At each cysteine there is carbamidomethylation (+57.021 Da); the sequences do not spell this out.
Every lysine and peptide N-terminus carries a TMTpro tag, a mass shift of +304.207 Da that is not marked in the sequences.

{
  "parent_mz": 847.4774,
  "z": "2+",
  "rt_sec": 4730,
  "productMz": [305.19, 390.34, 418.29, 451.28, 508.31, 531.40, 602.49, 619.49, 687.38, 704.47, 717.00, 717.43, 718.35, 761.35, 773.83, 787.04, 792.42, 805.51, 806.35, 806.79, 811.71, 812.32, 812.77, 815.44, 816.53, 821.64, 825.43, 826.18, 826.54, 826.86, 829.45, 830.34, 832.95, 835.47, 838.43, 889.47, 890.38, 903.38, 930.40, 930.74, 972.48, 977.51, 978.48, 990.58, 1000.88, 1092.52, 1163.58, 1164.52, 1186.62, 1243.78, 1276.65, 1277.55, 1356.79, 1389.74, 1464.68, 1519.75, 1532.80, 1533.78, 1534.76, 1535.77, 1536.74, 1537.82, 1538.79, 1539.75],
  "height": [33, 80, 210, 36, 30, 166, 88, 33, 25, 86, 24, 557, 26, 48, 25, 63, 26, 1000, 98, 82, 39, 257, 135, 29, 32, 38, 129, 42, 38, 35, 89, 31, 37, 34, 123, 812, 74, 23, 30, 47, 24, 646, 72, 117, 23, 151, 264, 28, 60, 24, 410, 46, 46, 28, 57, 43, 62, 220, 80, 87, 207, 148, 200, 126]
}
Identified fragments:
y3 451.28
y4 508.31
y6 704.47
y7 805.51
y9 977.51
y10 1092.52
y11 1163.58
y12 1276.65
b1 418.29
b2 531.40
b3 602.49
b4 717.43
b6 889.47
b7 990.58
b9 1186.62
b10 1243.78
b11 1356.79
b12 1519.75
y6-NH3 687.38
y8-NH3 903.38
b7-H2O 972.48
a1 390.34
p-H2O++ 838.43
b4 13C 718.35
y7 13C 806.35
b6 13C 890.38
y9 13C 978.48
y11 13C 1164.52
y12 13C 1277.55
Likeliest peptide: LLADGDTPVGLYR
Assignment confidence: firm
Mods: only the fixed ones | Monoisotopic mass: 1692.9371 Da | Intensity explained: 67% | Cleavages seen: 10 of 12 | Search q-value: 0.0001 | Protein match: Anthranilate synthase component 1 (trpE, A0A291Q6D3) | Residues the ladder does not order: G5-D6, P8-V9

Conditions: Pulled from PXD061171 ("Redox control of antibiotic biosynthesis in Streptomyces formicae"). organism=Streptomyces formicae. The sample: material: whole-cell biomass; medium: SFM agar; time: 5 days growth. Enzyme: trypsin. Mass spectrometer Orbitrap Eclipse, fragmentation CID. MS2 resolution: low (0.5 m/z tolerance).